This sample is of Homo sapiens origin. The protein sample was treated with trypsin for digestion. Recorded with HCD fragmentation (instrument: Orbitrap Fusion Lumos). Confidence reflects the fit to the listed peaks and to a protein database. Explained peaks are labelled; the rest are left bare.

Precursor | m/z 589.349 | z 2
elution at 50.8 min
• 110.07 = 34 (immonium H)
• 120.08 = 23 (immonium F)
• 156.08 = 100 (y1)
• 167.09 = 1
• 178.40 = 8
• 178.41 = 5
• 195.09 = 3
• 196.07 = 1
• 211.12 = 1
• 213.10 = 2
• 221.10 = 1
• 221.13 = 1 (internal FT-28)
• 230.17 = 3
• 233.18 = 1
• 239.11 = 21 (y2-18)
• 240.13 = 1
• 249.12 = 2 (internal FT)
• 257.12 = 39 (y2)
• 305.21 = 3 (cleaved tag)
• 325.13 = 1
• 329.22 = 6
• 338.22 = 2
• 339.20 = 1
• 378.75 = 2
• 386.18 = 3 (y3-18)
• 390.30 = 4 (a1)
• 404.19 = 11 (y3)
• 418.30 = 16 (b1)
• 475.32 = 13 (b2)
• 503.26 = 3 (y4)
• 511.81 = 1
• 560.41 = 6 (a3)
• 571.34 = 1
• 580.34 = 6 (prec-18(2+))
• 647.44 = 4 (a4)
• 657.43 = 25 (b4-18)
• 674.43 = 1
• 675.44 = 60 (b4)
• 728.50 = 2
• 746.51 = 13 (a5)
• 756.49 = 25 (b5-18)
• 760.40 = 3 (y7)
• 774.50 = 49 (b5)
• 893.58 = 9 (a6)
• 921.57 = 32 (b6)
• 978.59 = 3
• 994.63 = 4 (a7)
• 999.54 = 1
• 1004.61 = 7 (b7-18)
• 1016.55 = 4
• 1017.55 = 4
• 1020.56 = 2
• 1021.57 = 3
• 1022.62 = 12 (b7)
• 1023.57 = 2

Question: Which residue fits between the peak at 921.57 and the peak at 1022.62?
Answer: The peaks are 101.05 apart, matching threonine (T) with residue mass 101.05.

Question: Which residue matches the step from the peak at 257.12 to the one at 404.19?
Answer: The difference is 147.07, which corresponds to phenylalanine (F), residue mass 147.07.

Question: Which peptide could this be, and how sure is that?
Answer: [+304.2071]-LGLSVFTH (99%)

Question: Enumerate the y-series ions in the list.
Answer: y1, y2, y3, y4 and y7.

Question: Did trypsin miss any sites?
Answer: There are none.

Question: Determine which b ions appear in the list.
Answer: b1, b2, b4, b5, b6 and b7.

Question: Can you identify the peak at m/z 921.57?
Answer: Ion: b6. m/z: 921.57. Corresponds to the first 6 residues (LGLSVF), charge 1+.